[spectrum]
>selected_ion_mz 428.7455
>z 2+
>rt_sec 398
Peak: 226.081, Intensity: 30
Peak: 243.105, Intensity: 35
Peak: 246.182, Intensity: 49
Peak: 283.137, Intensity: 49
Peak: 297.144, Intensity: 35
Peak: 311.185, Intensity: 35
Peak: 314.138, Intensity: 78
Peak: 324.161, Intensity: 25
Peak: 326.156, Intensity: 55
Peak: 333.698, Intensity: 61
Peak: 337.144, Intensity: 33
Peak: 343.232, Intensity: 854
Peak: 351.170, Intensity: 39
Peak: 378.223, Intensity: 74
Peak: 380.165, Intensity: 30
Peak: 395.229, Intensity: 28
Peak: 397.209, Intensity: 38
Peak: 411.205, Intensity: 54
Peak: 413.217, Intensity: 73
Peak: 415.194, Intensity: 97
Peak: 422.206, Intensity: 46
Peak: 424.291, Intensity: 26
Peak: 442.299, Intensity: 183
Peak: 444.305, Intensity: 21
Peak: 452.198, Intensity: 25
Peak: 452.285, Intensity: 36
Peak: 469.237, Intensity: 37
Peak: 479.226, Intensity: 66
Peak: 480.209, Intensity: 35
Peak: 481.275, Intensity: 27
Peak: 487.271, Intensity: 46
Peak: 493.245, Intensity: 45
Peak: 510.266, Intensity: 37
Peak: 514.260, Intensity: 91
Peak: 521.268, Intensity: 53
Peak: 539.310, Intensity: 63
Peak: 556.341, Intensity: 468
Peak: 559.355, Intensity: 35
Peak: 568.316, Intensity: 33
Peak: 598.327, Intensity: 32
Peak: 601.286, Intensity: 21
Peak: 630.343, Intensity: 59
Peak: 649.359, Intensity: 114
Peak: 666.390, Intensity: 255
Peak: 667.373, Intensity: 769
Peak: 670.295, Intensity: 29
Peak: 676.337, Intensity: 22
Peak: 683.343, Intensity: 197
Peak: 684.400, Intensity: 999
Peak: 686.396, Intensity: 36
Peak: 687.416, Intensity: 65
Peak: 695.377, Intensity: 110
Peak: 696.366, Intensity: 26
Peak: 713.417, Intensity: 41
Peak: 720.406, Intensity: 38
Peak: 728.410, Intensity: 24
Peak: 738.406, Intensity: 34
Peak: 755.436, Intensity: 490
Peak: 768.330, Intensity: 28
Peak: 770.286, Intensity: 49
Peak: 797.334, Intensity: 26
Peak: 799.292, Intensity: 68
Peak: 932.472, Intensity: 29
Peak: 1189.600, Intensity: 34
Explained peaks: y(2) +VK = 246.18 | y(3) +P = 343.23 | y(4) +V = 442.30 | y(5) +N = 556.34 | y(6) +Q = 684.40 | y(7) +A = 755.44 | y(7)++ = 378.22 | b(4) = 415.19 | b(5) +V = 514.26 | y(4)-H2O = 424.29 | y(5)-NH3 = 539.31 | y(6)-NH3 = 667.37 | y(7)-NH3 = 738.41 | b(3)-H2O = 283.14 | internal-QN = 243.11
Best hit: TAQNVPVK [99%]
Formula: C37H65N11O12
Calculated monoisotopic mass: 855.4814 Da
Error: -5.8 ppm
Explained intensity: 64%
Bond coverage: 6 of 7
Neutral mass: 855.476 Da
Residues whose order the peaks leave open: V7-K8

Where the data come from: The proteins were cleaved with trypsin. Measurements were performed with timsTOF Pro as the instrument.